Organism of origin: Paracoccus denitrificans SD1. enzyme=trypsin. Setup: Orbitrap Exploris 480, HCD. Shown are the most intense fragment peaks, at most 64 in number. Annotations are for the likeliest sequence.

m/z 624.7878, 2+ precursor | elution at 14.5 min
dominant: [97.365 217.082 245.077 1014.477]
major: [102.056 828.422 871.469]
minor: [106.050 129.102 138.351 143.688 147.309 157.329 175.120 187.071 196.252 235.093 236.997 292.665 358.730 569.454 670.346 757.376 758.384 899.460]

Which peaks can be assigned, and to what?
106.050: y1 +S, 235.093: y2 +E, 670.346: b6, 757.376: b7 +S, 828.422: b8 +A, 899.460: b9 +A, 1014.477: b10 +D, 217.082: y2-H2O, 871.469: a9, 187.071: internal AD, 245.077: internal DE, 102.056: imm(E)

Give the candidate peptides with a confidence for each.
ARLEAESAADES (very high, 99%)

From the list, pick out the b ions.
b6, b7, b8, b9 and b10.